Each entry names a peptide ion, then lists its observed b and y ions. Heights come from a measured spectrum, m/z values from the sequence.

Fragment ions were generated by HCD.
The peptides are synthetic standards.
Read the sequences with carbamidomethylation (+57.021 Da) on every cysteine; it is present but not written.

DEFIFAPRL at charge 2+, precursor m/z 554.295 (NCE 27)
[603.361, 100] y5, [392.145, 51] b3, [245.077, 46] b2, [716.445, 29] y6, [456.293, 23] y4, [863.514, 16] y7, [385.256, 13] y3, [505.229, 10] b4,
[432.261, 3] y7^2, [358.726, 1] y6^2, [652.298, 1] b5

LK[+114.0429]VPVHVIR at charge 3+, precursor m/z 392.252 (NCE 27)
[720.452, 100] y6, [360.729, 90] y6^2, [410.264, 77] y7^2, [387.271, 57] y3, [262.669, 54] y4^2, [524.330, 53] y4, [288.203, 20] y2, [455.298, 20] b3,
[651.419, 19] b5, [531.333, 16] y8^2, [623.399, 16] y5, [819.520, 11] y7, [175.119, 9] y1, [394.742, 9] b6^2, [356.229, 8] b2, [312.203, 5] y5^2,
[552.350, 5] b4, [276.679, 2] b4^2, [178.618, 1] b2^2, [444.277, 1] b7^2

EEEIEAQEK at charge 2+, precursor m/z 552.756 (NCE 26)
[604.294, 100] y5, [475.251, 45] y4, [717.378, 39] y6, [846.420, 38] y7, [259.092, 17] b2, [404.214, 9] y3, [147.113, 8] y1, [359.193, 8] y6^2,
[388.135, 8] b3, [276.155, 7] y2, [975.463, 3] y8

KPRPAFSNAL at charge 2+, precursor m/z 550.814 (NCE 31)
[485.267, 100] b9^2, [449.748, 60] b8^2, [898.489, 22] b8, [203.139, 19] y2, [132.102, 13] y1, [972.526, 13] y9, [697.414, 12] b6, [969.526, 11] b9,
[784.446, 9] b7, [382.256, 7] b3, [392.727, 6] b7^2, [226.155, 3] b2, [349.211, 3] b6^2, [719.372, 3] y7, [875.473, 3] y8, [317.182, 2] y3,
[404.214, 2] y4, [486.767, 2] y9^2

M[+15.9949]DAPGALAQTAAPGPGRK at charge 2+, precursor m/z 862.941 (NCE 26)
[696.391, 100] y15^2, [731.910, 86] y16^2, [611.362, 59] y6, [1391.775, 49] y15, [334.107, 40] b3, [263.070, 33] b2, [1053.580, 26] y11, [1114.520, 16] b12,
[982.543, 15] y10, [1166.664, 15] y12, [682.399, 14] y7, [672.302, 12] b7, [743.339, 10] b8, [753.437, 10] y8, [559.218, 9] b6, [1043.483, 7] b11,
[972.445, 5] b10, [457.288, 4] y4, [1294.723, 4] y14, [583.836, 3] y12^2, [789.888, 3] b17^2, [871.398, 3] b9

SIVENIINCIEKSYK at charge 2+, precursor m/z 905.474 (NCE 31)
[1154.587, 100] y9, [201.123, 89] b2, [1041.503, 72] y8, [805.416, 70] y13^2, [300.192, 42] b3, [656.361, 36] b6, [397.208, 34] y3, [755.882, 34] y12^2,
[543.277, 28] b5, [691.361, 28] y11^2, [1381.714, 28] y11, [1510.757, 28] y12, [525.303, 24] y4, [1267.672, 22] y10, [429.234, 21] b4, [927.460, 21] y7,
[147.113, 19] y1, [654.346, 19] y5, [310.176, 18] y2, [1043.519, 11] b9, [767.430, 9] y6, [769.445, 8] b7, [1609.825, 7] y13, [861.958, 5] y14^2,
[634.339, 4] y10^2, [883.488, 2] b8, [1285.646, 2] b11, [521.255, 1] y8^2, [832.422, 1] b14^2

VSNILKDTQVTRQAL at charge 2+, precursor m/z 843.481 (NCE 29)
[1031.548, 100] y9, [1159.643, 93] y10, [301.151, 76] b3, [1272.727, 75] y11, [414.235, 61] b4, [916.521, 52] y8, [777.934, 48] b14^2, [793.947, 35] y14^2,
[588.346, 27] y5, [750.431, 25] y13^2, [636.867, 24] y11^2, [742.415, 24] b13^2, [580.325, 22] y10^2, [687.415, 22] y6, [527.319, 21] b5, [770.441, 20] b7,
[815.473, 19] y7, [678.386, 18] b12^2, [693.409, 14] y12^2, [487.299, 13] y4, [871.488, 7] b8, [999.547, 7] b9, [1098.615, 6] b10, [1385.811, 6] y12,
[187.108, 5] b2, [1199.663, 4] b11, [655.414, 3] b6, [1355.764, 3] b12, [331.198, 2] y3, [1499.854, 2] y13, [132.102, 1] y1, [203.139, 1] y2,
[1483.823, 1] b13

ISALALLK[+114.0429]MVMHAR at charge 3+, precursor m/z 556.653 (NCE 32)
[777.934, 100] y13^2, [734.418, 59] y12^2, [642.357, 56] y10^2, [744.364, 55] y6, [986.502, 53] y7, [606.839, 45] y9^2, [550.297, 39] y8^2, [514.255, 37] y4,
[1099.586, 37] y8, [698.899, 34] y11^2, [201.123, 30] b2, [383.215, 29] y3, [613.324, 26] y5, [272.160, 25] b3, [175.119, 18] y1, [456.282, 16] b5,
[493.755, 16] y7^2, [246.156, 13] y2, [1212.670, 12] y9

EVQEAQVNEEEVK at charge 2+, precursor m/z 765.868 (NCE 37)
[747.352, 100] y6, [846.420, 73] y7, [246.181, 56] y2, [1045.516, 56] y9, [504.266, 55] y4, [147.113, 43] y1, [633.309, 35] y5, [1174.559, 33] y10,
[357.177, 32] b3, [974.479, 32] y8, [375.224, 29] y3, [229.118, 26] b2, [557.257, 7] b5, [1302.617, 6] y11, [685.315, 2] b6

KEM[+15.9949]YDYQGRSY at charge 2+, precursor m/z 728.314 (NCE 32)
[773.358, 100] y6, [888.385, 67] y7, [1051.448, 62] y8, [482.236, 36] y4, [610.294, 35] y5, [1198.483, 20] y9, [683.271, 18] b5, [1327.526, 16] y10,
[258.145, 13] b2, [594.261, 13] b9^2, [269.113, 11] y2, [405.180, 7] b3, [637.777, 7] b10^2, [425.214, 5] y3, [568.244, 5] b4, [846.334, 4] b6,
[974.392, 4] b7, [599.745, 2] y9^2

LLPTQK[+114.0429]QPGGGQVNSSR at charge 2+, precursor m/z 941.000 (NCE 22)
[827.916, 100] y15^2, [958.470, 25] y10, [923.531, 13] b7, [1086.529, 7] y11, [795.472, 5] b6, [884.458, 4] y16^2, [1328.667, 4] y12, [463.226, 2] y4,
[728.866, 2] y13^2, [227.175, 1] b2, [804.396, 1] y8, [1418.775, 1] b13

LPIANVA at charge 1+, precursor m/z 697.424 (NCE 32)
[211.144, 100] b2, [509.308, 80] b5, [395.265, 61] b4, [608.377, 59] b6, [324.228, 46] b3, [584.340, 27] y6, [189.123, 9] y2, [374.203, 6] y4,
[303.166, 4] y3

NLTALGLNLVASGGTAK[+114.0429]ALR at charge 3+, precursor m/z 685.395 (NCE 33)
[1045.575, 100] y10, [974.538, 54] y9, [228.134, 45] b2, [1144.643, 39] y11, [887.506, 35] y8, [830.484, 15] y7, [175.119, 14] y1, [329.182, 11] b3,
[683.409, 10] b7, [1371.770, 10] y13, [359.240, 9] y3, [797.452, 9] b8, [1257.727, 9] y12, [672.415, 8] y5, [940.534, 8] b19^2, [400.219, 7] b4,
[570.325, 7] b6, [601.378, 7] y4, [513.303, 6] b5, [771.442, 6] y15^2, [773.463, 6] y6, [910.536, 6] b9, [827.984, 5] y16^2, [288.203, 4] y2,
[863.502, 4] y17^2, [914.026, 4] y18^2, [487.773, 3] y9^2, [686.389, 3] y13^2, [1541.876, 3] y15, [572.825, 2] y11^2, [444.257, 1] y8^2

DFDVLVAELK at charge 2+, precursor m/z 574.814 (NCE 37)
[378.130, 100] b3, [263.103, 89] b2, [672.429, 54] y6, [460.277, 52] y4, [260.197, 49] y2, [886.524, 41] y8, [559.345, 39] y5, [771.497, 33] y7,
[147.113, 21] y1, [389.239, 19] y3, [477.198, 7] b4, [590.282, 4] b5